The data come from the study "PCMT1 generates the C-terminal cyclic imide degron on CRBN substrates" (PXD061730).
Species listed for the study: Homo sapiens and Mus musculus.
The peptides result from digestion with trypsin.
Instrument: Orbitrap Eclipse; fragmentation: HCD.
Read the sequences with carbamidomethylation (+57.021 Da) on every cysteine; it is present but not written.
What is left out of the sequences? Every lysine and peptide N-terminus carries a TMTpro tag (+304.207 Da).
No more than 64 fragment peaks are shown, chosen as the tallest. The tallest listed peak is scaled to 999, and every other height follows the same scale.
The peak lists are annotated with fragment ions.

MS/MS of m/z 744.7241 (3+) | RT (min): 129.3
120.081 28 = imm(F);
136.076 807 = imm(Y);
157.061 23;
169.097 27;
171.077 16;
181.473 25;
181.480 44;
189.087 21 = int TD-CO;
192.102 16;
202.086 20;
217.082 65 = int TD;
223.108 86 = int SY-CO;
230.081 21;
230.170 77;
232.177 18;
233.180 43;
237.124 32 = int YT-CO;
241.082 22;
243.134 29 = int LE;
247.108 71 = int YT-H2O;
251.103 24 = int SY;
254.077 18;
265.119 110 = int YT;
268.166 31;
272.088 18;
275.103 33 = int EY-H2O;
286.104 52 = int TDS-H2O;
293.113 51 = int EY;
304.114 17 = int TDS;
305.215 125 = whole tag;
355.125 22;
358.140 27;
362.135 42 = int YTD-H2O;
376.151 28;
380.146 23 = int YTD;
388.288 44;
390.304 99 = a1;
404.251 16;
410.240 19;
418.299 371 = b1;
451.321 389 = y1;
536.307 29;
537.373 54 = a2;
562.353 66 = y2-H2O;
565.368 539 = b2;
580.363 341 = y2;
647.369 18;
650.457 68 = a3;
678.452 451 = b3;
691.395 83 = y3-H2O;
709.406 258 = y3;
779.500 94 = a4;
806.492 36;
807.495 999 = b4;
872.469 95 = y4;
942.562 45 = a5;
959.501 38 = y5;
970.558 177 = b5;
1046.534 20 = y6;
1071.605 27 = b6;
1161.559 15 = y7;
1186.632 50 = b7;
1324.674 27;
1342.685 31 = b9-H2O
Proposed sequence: LFLEYTDSSYEEK (99%)
Modified residues: only the fixed ones | Chemical formula: C90[13C]14H156N16[15N]4O33 | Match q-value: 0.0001 | Neutral mass: 2231.150 Da | Order taken from the database: none